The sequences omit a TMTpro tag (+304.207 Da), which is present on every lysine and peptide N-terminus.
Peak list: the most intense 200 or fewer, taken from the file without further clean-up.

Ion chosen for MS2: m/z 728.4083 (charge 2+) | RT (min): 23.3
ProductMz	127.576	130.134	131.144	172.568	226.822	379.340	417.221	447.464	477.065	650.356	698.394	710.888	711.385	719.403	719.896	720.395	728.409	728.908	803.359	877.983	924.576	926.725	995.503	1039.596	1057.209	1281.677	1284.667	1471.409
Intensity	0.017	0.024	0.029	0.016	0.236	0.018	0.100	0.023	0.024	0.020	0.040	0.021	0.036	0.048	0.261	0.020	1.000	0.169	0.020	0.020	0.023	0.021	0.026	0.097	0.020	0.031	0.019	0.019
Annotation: y4 417.221; y9 995.503; b5 924.576; b6 1039.596; prec-H2O^2+ 719.403; prec-NH3^2+ 719.896; prec^2+ 728.409; tag reporter 130.134; tag reporter 131.144; prec-NH3^2+ 13C 720.395; prec^2+ 13C 728.908
Sequences that fit:
1. RHVLNDNAGR	90%
Elemental formula: C54[13C]7H103N21[15N]2O18
Precursor mass error: -0.4 ppm
From protein: Pyruvate dehydrogenase E1 component (ace, Q6MQR6)
Position in protein: 657-666
Taxon: Bdellovibrio bacteriovorus
Order taken from the database: H2-N5, N7-R10

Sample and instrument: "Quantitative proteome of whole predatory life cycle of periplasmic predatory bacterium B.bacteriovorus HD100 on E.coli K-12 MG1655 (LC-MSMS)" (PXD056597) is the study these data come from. This sample is of Bdellovibrio bacteriovorus HD100 origin. Sample conditions: strain: HD100 and K-12 MG1655; material: cell pellet; genotype: wild type; medium: Ca/HEPES buffer. The enzyme used for digestion was trypsin. Data acquired on Orbitrap Fusion Lumos.